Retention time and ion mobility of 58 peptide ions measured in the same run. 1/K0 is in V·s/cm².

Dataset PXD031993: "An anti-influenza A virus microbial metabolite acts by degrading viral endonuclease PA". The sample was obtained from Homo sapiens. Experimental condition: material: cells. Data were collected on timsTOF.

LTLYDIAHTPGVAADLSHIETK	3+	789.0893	69.7	1.094
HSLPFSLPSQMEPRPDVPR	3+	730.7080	55.1	0.997
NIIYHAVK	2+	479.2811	15.3	0.859
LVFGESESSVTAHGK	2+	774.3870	26.9	1.054
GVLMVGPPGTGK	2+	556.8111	40.5	0.897
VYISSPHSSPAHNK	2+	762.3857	8.1	1.059
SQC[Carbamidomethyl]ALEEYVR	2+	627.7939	35.6	0.945
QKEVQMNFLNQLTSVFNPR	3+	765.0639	83.1	0.945
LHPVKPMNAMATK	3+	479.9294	15.1	0.861
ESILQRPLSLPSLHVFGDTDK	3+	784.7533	71.0	0.938
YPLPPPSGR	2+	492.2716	25.8	0.826
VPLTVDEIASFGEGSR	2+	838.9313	67.6	1.074
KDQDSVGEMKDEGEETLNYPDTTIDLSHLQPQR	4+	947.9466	55.0	1.069
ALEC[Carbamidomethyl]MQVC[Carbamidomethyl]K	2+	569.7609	22.5	0.888
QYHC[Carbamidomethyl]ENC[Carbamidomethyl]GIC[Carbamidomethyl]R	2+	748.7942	8.4	1.004
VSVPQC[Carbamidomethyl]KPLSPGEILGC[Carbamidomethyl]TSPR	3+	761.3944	51.5	0.972
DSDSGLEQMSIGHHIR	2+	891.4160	30.2	1.105
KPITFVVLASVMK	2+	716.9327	72.1	1.020
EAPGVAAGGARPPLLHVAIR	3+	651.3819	44.2	0.919
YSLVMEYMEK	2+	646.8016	57.0	0.977
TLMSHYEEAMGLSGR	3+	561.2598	46.7	0.856
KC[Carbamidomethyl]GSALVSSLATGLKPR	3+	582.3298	39.4	0.955
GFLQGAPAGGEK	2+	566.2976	27.5	0.878
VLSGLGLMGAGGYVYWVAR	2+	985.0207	84.7	1.199
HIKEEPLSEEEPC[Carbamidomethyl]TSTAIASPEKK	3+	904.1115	23.8	1.149
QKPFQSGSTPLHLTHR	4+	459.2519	19.2	0.808
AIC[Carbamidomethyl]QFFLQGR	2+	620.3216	56.7	0.925
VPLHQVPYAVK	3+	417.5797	27.5	0.810
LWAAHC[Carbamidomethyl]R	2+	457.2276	10.8	0.833
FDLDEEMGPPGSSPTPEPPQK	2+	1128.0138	51.3	1.238
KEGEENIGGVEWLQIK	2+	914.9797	58.1	1.107
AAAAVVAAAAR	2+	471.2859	18.6	0.870
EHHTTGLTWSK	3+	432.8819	13.3	0.757
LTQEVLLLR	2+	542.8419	58.9	0.905
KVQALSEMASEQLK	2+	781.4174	34.0	1.042
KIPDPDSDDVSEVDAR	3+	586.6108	26.1	0.836
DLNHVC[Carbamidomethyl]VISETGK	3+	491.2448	29.6	0.830
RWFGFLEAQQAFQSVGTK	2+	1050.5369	72.9	1.230
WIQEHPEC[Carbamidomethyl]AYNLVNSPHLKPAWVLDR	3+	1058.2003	60.9	1.089
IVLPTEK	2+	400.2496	27.5	0.787
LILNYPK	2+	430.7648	39.2	0.795
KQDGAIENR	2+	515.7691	6.8	0.822
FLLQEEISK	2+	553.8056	48.1	0.887
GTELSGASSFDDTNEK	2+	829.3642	26.0	1.054
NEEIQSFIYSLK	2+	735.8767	70.6	1.007
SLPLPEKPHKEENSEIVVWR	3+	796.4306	41.1	0.992
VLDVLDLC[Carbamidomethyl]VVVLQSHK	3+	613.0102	81.0	0.913
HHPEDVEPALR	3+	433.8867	12.5	0.795
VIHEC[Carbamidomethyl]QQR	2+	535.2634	6.5	0.877
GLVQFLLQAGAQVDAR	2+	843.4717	86.1	1.094
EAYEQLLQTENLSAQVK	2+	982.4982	57.4	1.226
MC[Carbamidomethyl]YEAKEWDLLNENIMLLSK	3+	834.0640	81.6	0.964
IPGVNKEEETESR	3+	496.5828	11.5	0.811
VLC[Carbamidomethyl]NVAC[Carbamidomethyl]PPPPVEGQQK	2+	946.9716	33.4	1.139
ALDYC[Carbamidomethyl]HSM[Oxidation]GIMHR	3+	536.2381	20.0	0.795
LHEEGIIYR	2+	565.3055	22.4	0.913
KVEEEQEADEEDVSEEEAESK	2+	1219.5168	15.8	1.226
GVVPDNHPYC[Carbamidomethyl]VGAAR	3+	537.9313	24.3	0.876